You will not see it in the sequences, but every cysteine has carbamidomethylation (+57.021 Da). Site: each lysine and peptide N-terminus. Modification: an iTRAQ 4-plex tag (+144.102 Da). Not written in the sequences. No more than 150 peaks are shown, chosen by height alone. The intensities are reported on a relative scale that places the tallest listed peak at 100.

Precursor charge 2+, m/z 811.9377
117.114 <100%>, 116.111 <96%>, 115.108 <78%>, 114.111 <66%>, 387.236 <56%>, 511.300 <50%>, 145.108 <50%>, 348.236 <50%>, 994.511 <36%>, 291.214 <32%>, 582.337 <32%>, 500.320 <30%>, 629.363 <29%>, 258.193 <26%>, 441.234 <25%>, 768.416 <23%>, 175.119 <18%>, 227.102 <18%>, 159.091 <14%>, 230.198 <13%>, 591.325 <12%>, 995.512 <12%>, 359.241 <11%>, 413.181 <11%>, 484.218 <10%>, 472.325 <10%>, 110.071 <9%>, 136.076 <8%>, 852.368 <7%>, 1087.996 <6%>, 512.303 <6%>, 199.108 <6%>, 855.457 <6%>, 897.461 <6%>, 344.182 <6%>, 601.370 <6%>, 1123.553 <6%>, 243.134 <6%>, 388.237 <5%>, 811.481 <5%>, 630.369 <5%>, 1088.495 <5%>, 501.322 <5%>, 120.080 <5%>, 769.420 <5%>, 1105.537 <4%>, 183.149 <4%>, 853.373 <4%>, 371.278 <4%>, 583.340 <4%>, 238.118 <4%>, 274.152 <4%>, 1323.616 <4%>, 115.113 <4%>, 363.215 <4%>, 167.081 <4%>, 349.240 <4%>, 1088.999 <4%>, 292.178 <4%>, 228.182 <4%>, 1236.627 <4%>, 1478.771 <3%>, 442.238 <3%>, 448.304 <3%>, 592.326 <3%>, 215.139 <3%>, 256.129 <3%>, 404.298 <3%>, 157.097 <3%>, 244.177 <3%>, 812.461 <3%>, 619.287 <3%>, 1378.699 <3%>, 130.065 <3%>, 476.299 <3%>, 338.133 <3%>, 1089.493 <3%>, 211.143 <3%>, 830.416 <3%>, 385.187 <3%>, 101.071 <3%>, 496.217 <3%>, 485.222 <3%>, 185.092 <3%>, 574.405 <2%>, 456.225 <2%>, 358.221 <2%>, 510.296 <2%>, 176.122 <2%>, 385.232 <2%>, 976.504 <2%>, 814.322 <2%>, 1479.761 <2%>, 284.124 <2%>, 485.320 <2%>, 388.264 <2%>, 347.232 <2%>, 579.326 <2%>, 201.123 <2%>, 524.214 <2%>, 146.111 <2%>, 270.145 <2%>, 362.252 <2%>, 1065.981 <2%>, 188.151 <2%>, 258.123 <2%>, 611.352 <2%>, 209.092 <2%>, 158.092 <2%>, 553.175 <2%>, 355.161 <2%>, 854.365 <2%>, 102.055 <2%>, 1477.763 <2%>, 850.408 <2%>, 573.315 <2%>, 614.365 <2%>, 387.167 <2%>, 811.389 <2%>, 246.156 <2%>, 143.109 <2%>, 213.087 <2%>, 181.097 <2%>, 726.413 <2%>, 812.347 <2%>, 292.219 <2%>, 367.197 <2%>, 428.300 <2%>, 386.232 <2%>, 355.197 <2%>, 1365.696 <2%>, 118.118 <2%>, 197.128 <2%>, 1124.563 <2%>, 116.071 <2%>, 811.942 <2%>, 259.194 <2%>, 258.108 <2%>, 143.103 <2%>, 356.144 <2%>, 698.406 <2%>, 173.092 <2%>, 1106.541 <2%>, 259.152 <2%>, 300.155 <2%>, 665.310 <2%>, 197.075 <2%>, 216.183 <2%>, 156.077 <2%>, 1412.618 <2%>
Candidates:
1. LEIEPEWAYGK 0.99
Mass error: +0.8 ppm; Intensity explained: 76%; Bond coverage: 10 of 10; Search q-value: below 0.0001; Order not fixed by the main ion series: none
Interpreted peaks: {"102.055": "imm E", "114.111": "tag reporter", "115.108": "tag reporter", "115.113": "tag reporter", "116.111": "tag reporter", "117.114": "tag reporter", "118.118": "tag reporter isotope", "136.076": "imm Y", "145.108": "whole tag", "146.111": "whole tag isotope", "159.091": "imm W", "199.108": "int EP-CO", "209.092": "int EP-H2O", "215.139": "int EI-CO", "227.102": "int EP", "230.198": "a1", "243.134": "int EI", "258.123": "int WA", "258.193": "b1", "259.194": "b1 isotope", "291.214": "y1", "292.219": "y1 isotope", "338.133": "int EPE-H2O", "348.236": "y2", "349.240": "y2 isotope", "356.144": "int EPE", "359.241": "a2", "387.167": "int EWA", "387.236": "b2", "388.237": "b2 isotope", "413.181": "int PEW", "472.325": "a3", "484.218": "int PEWA", "485.222": "int PEWA isotope", "500.320": "b3", "501.322": "b3 isotope", "511.300": "y3", "512.303": "y3 isotope", "582.337": "y4", "583.340": "y4 isotope", "601.370": "a4", "611.352": "b4-H2O", "629.363": "b4", "630.369": "b4 isotope", "726.413": "b5", "768.416": "y5", "769.420": "y5 isotope", "811.942": "p 2+", "855.457": "b6", "897.461": "y6", "976.504": "y7-H2O", "994.511": "y7", "995.512": "y7 isotope", "1105.537": "y8-H2O", "1106.541": "y8-H2O isotope", "1123.553": "y8", "1124.563": "y8 isotope", "1236.627": "y9"}

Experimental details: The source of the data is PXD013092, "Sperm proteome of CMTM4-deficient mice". Species sampled: Mus musculus. The protease used was trypsin. Spectra from Q Exactive.